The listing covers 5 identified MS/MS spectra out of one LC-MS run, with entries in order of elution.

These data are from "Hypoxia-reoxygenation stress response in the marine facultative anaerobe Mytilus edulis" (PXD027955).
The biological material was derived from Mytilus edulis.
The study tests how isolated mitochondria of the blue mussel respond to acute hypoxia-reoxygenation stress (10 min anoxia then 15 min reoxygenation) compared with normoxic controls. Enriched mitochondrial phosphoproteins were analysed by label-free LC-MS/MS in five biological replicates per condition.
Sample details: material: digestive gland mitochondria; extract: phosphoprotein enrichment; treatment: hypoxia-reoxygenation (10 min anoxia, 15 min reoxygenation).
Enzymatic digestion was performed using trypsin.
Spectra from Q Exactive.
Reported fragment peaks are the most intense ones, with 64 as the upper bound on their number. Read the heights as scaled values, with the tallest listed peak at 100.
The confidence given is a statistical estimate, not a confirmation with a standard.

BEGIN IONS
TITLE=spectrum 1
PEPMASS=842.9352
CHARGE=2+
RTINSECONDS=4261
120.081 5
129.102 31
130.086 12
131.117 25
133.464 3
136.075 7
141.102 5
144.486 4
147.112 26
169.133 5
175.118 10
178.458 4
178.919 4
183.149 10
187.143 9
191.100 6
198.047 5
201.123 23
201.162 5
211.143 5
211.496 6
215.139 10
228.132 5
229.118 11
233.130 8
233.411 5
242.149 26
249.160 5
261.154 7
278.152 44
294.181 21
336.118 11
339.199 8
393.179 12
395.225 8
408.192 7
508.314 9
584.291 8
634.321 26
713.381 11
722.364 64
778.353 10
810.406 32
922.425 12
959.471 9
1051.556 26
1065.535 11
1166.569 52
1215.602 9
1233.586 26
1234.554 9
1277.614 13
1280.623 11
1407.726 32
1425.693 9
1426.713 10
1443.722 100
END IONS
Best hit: IQPINVDRN[Deamidated]GAIDMK
P(correct): 98%
Modified residues: deamidation on N9 | Elemental formula: C71H121N21O24S | Precursor mass error: -3.3 ppm | Observed mass: 1683.856 Da
Assignments: 129.10 (y1-H2O+), 130.09 (y1-NH3+), 147.11 (y1+), 183.15 (int(PI-CO)), 201.12 (int(ID-CO)), 211.14 (int(PI)), 228.13 (int(IN)), 229.12 (int(ID)), 242.15 (b2+), 278.15 (y2+), 339.20 (b3+), 393.18 (y3+), 634.32 (y6+), 722.36 (y13++), 1051.56 (b9+), 1233.59 (y11+), 1407.73 (b13+), 1443.72 (y13+)

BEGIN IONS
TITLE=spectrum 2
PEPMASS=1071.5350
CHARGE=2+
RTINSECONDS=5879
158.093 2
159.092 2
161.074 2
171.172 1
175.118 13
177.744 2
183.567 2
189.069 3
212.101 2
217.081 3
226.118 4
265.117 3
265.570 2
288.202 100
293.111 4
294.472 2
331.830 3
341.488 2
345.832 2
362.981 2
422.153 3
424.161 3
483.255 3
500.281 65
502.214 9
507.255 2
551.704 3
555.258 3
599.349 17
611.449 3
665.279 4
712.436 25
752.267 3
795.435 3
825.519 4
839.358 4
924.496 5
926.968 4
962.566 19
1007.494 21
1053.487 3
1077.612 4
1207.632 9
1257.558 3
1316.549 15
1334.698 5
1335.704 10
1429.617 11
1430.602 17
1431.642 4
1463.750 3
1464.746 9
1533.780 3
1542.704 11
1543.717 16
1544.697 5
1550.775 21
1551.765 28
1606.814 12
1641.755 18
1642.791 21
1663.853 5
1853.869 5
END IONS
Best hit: GMTSTLSEQEDHILVPDLR via the M+1 peak
P(correct): 99%
Modified residues: none | Elemental formula: C90H149N25O33S | Observed mass: 2141.055 Da (M+1 peak)
Assignments: 158.09 (y1-NH3+), 161.07 (a2+), 175.12 (y1+), 189.07 (b2+), 217.08 (int(SE)), 288.20 (y2+), 483.26 (y4-NH3+), 500.28 (y4+), 599.35 (y5+), 712.44 (y6+), 825.52 (y7+), 962.57 (y8+), 1077.61 (y9+), 1316.55 (b12+), 1334.70 (y11+), 1335.70 (y11+ isotope), 1429.62 (b13+), 1463.75 (y12+), 1464.75 (y12+ isotope), 1542.70 (b14+), 1543.72 (b14+ isotope), 1550.78 (y13+), 1551.77 (y13+ isotope), 1641.76 (b15+), 1663.85 (y14+), 1853.87 (b17+)

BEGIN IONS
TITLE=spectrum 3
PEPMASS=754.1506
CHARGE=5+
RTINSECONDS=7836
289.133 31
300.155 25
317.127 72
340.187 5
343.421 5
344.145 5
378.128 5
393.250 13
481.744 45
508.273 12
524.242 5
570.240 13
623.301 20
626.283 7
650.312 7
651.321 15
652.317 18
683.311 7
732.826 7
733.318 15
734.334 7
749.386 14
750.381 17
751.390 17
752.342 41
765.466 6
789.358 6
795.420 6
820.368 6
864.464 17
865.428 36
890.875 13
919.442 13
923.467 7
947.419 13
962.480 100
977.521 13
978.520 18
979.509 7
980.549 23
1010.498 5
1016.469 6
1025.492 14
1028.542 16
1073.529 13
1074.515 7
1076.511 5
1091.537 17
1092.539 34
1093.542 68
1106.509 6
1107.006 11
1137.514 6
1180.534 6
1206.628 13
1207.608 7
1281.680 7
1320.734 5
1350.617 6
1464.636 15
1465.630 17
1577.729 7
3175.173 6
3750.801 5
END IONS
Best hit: C[Carbamidomethyl]GVPDVSHFHVQGNMDIKDVEYFEPLEDDFVK via the M+1 peak
P(correct): 90%
Modified residues: carbamidomethylation on C1 | Elemental formula: C168H245N41O54S2 | Observed mass: 3765.717 Da (M+1 peak)
Assignments: 289.13 (a3+), 317.13 (b3+), 340.19 (int(EPL)), 344.15 (int(DVE)), 378.13 (int(DDF)), 393.25 (y3+), 481.74 (y8++), 508.27 (y4+), 570.24 (int(PLEDD)), 623.30 (y5+), 683.31 (int(PDVSHF)), 734.33 (y6-H2O+), 752.34 (y6+), 865.43 (y7+), 890.88 (b16++), 947.42 (b17++), 962.48 (y8+)

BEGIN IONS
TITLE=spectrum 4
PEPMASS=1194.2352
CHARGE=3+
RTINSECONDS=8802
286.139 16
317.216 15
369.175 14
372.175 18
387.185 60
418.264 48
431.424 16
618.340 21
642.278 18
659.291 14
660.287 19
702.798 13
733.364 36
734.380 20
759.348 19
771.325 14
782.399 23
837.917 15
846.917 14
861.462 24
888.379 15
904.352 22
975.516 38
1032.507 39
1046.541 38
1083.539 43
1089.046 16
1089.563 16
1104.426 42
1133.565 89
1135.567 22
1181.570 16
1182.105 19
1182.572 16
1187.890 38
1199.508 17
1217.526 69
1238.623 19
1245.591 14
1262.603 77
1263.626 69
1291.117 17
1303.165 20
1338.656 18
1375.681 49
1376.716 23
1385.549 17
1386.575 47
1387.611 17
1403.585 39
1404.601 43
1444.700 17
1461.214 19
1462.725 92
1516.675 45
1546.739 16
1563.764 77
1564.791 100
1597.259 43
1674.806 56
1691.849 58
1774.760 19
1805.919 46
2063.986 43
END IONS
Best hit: EKETGDEDAELWIEEIQ[Deamidated]TSIESANKDAETGLK via the M+1 peak
P(correct): 90%
Modified residues: deamidation on Q17 | Elemental formula: C151H239N37O63 | Observed mass: 3579.684 Da (M+1 peak)
Assignments: 317.22 (y3+), 369.18 (b3-H2O+), 372.18 (int(IEE)), 387.19 (b3+), 418.26 (y4+), 618.34 (y6+), 642.28 (b6-H2O+), 660.29 (b6+), 733.36 (y7+), 771.33 (b7-H2O+), 782.40 (y15++), 837.92 (y16-H2O++), 846.92 (y16++), 861.46 (y8+), 904.35 (b8+), 975.52 (y9+), 1032.51 (y19++), 1046.54 (y10+), 1089.05 (y20++), 1104.43 (b10+), 1133.57 (y11+), 1182.11 (y21++), 1187.89 (precursor-H2O+++), 1199.51 (b11-H2O+), 1217.53 (b11+), 1238.62 (y22++), 1245.59 (y12-NH3+), 1262.60 (y12+), 1303.17 (y23++), 1338.66 (y24++), 1375.68 (y13+), 1386.58 (b12-NH3+), 1403.59 (b12+), 1404.60 (b12+ isotope), 1444.70 (y14-H2O+), 1462.73 (y14+), 1516.68 (b13+), 1546.74 (y28++), 1563.76 (y15+), 1597.26 (y29++), 1674.81 (y16-H2O+), 1774.76 (b15+), 1805.92 (y17+), 2063.99 (y19+)

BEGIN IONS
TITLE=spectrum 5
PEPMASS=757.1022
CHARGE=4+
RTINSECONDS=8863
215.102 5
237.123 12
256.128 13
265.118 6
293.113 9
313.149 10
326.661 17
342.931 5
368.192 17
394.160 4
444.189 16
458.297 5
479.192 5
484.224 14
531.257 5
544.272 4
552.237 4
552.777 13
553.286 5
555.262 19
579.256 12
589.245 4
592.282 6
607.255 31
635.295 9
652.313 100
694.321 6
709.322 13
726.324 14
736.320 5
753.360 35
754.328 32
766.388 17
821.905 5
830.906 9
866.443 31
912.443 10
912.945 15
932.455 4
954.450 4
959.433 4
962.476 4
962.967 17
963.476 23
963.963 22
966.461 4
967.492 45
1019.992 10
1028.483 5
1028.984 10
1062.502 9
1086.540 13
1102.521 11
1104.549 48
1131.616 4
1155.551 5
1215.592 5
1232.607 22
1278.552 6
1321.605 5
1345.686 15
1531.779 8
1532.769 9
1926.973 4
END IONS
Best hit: DVPASGMYFMTYEWLQHTLTPAGHDR via the M+2 peak
P(correct): 99%
Modified residues: none | Elemental formula: C136H195N35O40S2 | Observed mass: 3024.380 Da (M+2 peak)
Assignments: 215.10 (b2+), 237.12 (int(TY-CO)), 256.13 (int(PAS)), 265.12 (int(TY)), 293.11 (int(YE)), 313.15 (int(PASG)), 326.66 (y6++), 394.16 (int(TYE)), 444.19 (int(PASGM)), 479.19 (int(YEW)), 484.22 (y4+), 552.78 (y10++), 555.26 (y5+), 607.26 (int(PASGMY)), 652.31 (y6+), 753.36 (y7+), 766.39 (y13++), 821.91 (y14-H2O++), 830.91 (y14++), 866.44 (y8+), 912.44 (y15++), 912.95 (y15++ isotope), 954.45 (y16-NH3++), 962.97 (y16++), 963.48 (y16++ isotope), 967.49 (y9+), 1028.48 (y17++), 1028.98 (y17++ isotope), 1086.54 (y10-H2O+), 1104.55 (y10+), 1232.61 (y11+), 1345.69 (y12+), 1531.78 (y13+)